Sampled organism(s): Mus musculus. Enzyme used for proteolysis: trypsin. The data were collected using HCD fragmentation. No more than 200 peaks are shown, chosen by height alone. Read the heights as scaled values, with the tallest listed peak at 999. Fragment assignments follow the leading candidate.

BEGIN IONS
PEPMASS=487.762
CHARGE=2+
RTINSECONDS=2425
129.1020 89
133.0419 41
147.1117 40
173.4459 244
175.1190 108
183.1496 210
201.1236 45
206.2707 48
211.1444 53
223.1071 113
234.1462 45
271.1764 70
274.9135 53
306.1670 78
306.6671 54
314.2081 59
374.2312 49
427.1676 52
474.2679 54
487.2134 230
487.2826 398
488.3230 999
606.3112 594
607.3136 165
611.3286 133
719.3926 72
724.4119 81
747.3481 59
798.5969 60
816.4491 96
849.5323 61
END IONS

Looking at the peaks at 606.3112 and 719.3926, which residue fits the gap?
Delta = 113.0814; match: leucine or isoleucine (L/I) (residue mass 113.0841).

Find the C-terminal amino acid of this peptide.
Lysine (K)

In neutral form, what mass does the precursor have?
It is 973.509 Da, since (m/z − 1.00728) × 2 gives that value.

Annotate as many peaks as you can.
y1 +K at 147.1117, y2 +S at 234.1462, y6 at 606.3112, y7 +L at 719.3926, y8 +P at 816.4491, y1-H2O at 129.1020, y6 M+1 at 607.3136

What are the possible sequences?
GTPLPTSSSK, probability 0.99

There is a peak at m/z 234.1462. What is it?
The m/z 234.1462 peak is y2, meaning the last 2 residues (SK), charge 1+.

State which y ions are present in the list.
y1, y2, y6, y7 and y8.

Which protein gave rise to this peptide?
Transcription elongation factor A protein 2 (Tcea2, Q9QVN7), residues 92 to 101.